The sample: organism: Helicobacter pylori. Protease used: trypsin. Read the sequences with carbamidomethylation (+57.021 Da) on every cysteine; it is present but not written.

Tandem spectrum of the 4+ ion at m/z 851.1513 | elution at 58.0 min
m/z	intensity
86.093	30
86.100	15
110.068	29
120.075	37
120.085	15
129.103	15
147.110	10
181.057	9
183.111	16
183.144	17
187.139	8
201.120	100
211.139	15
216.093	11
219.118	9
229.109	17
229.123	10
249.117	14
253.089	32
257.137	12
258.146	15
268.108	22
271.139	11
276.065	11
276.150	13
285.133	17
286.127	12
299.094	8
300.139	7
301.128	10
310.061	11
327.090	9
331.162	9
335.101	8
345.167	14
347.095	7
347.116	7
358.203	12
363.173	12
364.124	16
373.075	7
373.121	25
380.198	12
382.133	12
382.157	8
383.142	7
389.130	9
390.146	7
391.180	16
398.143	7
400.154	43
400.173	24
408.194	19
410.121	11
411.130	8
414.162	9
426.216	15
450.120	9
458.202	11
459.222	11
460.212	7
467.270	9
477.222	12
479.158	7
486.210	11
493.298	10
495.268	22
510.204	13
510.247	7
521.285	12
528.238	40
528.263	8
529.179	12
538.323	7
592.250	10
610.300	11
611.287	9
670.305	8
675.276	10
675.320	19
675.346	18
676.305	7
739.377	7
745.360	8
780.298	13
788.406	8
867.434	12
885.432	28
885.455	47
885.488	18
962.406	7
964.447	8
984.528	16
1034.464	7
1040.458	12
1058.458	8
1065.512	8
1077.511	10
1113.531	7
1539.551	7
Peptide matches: {"DIFTNNDCAIGNVHPCDIM(+15.99)TLVPIFHDEK": "good, 90%"}
Modifications: oxidation on M19; Monoisotopic mass: 3400.5526 Da; Precursor mass error: +6.9 ppm; Matched intensity: 28%; Bond coverage: 8 of 28; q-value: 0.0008; Observed mass: 3400.576 Da; Order not fixed by the main ion series: D1-L21
Matched peaks: 201.120 -> a2; 885.455 -> y7; 528.238 -> y4; 373.121 -> int(PCD); 675.320 -> y5; 391.180 -> y3; 984.528 -> y8; 364.124 -> int(HDE-18); 129.103 -> y1-18; 258.146 -> y2-18; 276.150 -> y2; 382.133 -> int(HDE); 867.434 -> y7-18; 459.222 -> b4-18; 610.300 -> int(PIFHD); 271.139 -> int(GNV); 147.110 -> y1; 788.406 -> y6